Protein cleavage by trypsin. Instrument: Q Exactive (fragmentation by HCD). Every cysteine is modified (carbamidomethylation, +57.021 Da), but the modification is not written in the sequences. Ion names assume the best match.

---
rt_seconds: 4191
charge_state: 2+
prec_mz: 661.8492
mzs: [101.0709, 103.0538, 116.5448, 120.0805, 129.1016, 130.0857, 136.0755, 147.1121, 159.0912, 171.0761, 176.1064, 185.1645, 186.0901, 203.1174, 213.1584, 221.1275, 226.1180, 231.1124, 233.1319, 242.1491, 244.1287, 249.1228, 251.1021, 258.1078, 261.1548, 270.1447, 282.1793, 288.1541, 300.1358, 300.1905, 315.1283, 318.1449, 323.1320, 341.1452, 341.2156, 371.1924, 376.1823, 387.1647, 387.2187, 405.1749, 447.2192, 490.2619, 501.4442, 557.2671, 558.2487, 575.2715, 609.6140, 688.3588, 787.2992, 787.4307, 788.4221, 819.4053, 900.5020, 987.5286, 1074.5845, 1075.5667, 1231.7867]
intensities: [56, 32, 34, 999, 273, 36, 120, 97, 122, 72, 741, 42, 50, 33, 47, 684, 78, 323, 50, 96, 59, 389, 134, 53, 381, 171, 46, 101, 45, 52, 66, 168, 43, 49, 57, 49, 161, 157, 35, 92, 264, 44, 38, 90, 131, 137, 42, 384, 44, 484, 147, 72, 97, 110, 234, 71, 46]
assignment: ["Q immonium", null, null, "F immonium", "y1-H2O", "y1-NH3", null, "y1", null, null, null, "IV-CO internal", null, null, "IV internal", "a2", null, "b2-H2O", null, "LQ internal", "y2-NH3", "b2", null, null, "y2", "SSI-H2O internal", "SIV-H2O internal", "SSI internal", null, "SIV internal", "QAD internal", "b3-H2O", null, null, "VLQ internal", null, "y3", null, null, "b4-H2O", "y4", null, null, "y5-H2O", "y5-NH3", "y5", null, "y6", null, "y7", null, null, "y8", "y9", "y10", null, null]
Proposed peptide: FTSSIVLQADNK [very strong, 99%]
Modified residues: none
Monoisotopic mass: 1321.6878 Da
Error: -3.0 ppm
Matched intensity: 73%
Backbone bonds with an ion: 10 of 11
Observed mass: 1321.684 Da